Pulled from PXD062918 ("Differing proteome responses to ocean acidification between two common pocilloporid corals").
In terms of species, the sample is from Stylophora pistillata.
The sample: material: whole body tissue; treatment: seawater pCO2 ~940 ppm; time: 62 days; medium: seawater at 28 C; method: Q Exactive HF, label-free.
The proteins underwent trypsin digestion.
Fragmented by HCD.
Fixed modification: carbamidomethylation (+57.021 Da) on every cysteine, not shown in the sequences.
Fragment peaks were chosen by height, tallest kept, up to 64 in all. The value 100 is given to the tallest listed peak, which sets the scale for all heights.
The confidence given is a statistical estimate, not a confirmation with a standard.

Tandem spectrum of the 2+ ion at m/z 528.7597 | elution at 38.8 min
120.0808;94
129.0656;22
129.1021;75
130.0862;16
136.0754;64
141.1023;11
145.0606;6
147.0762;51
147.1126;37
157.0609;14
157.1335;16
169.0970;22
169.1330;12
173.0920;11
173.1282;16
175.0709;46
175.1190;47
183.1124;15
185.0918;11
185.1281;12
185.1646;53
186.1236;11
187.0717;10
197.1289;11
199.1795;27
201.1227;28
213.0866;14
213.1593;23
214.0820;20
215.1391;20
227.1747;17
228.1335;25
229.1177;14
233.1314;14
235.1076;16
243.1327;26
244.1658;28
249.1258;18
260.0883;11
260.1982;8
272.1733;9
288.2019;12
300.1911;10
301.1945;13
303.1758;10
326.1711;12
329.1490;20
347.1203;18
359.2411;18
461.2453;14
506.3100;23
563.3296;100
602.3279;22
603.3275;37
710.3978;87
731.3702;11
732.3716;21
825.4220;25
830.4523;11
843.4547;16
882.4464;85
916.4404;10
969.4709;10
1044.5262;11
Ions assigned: imm. F at 120.0808 | internal SG at 145.0606 | a2 at 147.0762 | b2-18 at 157.0609 | internal AL-28 at 157.1335 | b2 at 175.0709 | y1 at 175.1190 | internal AL at 185.1281 | b3-18 at 214.0820 | internal SGD at 260.0883 | y2 at 288.2019 | b4 at 347.1203 | y3 at 359.2411 | y4 at 506.3100 | y5 at 563.3296 | y6 at 710.3978 | y7 at 825.4220 | y8 at 882.4464 | y9 at 969.4709
Proposed sequence: SSGDFGFALR - secure
Mods: none; Calculated monoisotopic mass: 1055.5036 Da; Error: +1.2 ppm; Share of listed intensity explained: 43%; Backbone bonds with an ion: 9 of 9; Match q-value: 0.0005; Source protein: Unconventional myosin-XVIIIa (MYO18A, A0A2B4RZ65); Taxon: Stylophora pistillata